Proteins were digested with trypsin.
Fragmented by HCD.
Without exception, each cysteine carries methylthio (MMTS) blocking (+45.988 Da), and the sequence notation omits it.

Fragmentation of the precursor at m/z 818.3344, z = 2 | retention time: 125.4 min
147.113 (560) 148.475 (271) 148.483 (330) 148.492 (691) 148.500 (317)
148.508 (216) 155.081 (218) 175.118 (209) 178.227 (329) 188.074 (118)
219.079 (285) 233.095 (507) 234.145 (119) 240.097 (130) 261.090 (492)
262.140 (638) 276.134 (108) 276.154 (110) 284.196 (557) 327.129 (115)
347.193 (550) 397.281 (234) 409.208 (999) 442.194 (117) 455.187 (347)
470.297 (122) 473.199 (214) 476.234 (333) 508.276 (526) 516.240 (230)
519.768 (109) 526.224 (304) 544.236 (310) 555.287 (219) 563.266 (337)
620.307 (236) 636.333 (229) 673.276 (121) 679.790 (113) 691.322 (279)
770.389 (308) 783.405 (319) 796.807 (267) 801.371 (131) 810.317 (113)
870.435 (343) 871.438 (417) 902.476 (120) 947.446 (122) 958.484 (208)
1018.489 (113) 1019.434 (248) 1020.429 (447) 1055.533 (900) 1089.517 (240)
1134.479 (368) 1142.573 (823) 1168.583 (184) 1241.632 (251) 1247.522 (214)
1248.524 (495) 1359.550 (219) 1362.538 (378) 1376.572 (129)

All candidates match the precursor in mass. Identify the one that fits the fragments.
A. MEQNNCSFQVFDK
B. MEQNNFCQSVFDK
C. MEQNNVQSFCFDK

A, that is, MEQNNCSFQVFDK.

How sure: confident
Peak assignments:
mz,ion
147.113,y1 +K
262.140,y2 +D
409.208,y3 +F
508.276,y4 +V
636.333,y5 +Q
783.405,y6 +F
870.435,y7 +S
1019.434,y8 +C
1247.522,y10 +NN
261.090,b2 +ME
233.095,a2